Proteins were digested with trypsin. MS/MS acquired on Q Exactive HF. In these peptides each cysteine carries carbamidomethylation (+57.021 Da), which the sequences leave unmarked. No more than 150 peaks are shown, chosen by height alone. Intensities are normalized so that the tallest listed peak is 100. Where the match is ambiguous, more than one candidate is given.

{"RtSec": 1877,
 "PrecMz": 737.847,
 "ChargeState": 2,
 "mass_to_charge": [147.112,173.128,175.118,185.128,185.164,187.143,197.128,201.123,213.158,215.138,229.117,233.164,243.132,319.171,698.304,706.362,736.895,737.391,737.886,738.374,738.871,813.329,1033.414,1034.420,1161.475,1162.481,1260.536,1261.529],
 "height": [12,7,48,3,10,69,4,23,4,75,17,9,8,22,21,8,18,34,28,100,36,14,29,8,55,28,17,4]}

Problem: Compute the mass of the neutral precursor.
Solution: Neutral mass = 2 × (m/z − 1.00728) = 1473.679 Da.

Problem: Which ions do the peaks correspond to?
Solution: 175.118 (y1), 319.171 (y3), 698.304 (y6), 813.329 (y7), 1033.414 (y9), 1161.475 (y11), 1260.536 (y12), 215.138 (b2), 197.128 (b2-18), 187.143 (a2), 185.164 (int(LV-28)), 213.158 (int(LV)), 1034.420 (y9 isotope), 1162.481 (y11 isotope), 1261.529 (y12 isotope)

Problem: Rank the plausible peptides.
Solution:
1) TLVGAGYDYTDGSR - 0.99

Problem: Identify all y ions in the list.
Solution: y1, y3, y6, y7, y9, y11 and y12.

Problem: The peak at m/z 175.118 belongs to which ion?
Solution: The annotation at m/z 175.118 is y1, which stands for the last residue (R), charge 1+.

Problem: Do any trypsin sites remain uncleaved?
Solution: The peptide contains none.